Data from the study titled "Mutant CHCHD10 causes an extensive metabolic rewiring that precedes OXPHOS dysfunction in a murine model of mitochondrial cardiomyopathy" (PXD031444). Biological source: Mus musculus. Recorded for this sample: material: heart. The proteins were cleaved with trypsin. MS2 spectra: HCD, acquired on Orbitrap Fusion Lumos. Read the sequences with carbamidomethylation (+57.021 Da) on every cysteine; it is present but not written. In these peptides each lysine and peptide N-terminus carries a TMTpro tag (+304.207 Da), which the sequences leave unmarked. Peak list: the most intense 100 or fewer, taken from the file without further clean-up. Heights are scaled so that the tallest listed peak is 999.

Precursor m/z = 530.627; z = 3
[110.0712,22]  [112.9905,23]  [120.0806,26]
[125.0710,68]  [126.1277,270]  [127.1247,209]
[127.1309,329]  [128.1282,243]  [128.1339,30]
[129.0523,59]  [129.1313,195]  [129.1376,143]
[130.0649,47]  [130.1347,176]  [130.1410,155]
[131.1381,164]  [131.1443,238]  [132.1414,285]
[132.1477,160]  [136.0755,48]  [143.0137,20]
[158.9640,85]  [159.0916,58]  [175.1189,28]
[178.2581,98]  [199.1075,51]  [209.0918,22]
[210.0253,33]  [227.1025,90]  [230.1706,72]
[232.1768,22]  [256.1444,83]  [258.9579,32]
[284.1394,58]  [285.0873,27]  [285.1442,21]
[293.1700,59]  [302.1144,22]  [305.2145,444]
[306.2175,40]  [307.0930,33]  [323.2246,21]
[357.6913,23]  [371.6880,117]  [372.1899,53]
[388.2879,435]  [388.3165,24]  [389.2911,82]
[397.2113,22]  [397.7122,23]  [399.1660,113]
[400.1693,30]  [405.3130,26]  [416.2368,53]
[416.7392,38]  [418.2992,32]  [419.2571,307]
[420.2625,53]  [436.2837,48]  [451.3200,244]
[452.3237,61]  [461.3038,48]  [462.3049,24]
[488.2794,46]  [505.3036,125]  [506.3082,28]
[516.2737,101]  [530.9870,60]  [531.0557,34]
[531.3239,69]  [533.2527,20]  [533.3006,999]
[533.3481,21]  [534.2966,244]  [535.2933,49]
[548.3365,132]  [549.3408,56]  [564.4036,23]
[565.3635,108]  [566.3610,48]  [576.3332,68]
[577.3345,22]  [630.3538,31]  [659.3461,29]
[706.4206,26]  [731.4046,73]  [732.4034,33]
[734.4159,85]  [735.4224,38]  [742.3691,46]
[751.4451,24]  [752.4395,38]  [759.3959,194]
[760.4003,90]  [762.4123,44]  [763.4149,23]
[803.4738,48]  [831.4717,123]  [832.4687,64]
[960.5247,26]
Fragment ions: no ion series assigned
Best match: none found
Measured neutral mass: 1588.859 Da